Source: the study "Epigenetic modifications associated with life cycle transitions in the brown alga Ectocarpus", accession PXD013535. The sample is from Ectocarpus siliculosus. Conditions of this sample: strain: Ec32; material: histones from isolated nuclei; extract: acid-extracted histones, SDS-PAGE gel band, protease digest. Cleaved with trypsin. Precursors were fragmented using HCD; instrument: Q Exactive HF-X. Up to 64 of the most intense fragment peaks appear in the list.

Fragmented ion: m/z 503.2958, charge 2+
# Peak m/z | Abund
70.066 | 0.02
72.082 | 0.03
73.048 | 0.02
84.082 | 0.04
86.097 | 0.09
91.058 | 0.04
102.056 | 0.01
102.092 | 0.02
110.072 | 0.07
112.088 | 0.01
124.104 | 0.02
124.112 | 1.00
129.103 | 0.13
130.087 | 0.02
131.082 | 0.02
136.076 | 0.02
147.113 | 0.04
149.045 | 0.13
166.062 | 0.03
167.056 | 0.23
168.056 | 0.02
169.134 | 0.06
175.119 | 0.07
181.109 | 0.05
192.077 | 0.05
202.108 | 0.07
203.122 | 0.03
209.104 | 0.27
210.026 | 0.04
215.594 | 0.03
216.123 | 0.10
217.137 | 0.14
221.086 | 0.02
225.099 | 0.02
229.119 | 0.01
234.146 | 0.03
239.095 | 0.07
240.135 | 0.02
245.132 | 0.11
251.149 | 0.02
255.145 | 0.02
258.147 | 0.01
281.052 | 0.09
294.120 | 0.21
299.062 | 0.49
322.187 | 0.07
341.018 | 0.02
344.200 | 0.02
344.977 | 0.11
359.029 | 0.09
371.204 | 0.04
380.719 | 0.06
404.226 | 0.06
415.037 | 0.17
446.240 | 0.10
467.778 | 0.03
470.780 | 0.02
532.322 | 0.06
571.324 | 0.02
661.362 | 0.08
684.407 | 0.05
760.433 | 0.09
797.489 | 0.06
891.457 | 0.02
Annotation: 147.113 y1 | 234.146 y2 | 371.204 y3 | 571.324 y5 | 684.407 y6 | 797.489 y7 | 467.778 y8²⁺ | 209.104 b2 | 322.187 b3 | 129.103 y1-H2O | 130.087 y1-NH3 | 181.109 a2 | 84.082 imm. K-NH3 | 86.097 imm. L/I | 110.072 imm. H
Match: AHILSIHSK - very high, 99%
Modified residues: none
Explained intensity: 19%
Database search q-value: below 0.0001
From protein: 26S proteasome regulatory ATPase subunit (Esi_0455_0003, D7G1P5)
Likely also present: IMVEKATGR, 2+, precursor 502.78. Ions: 175.119 y1 | 245.132 b2 | 344.200 b3 | 404.226 y4 | 532.322 y5 | 661.362 y6 | 760.433 y7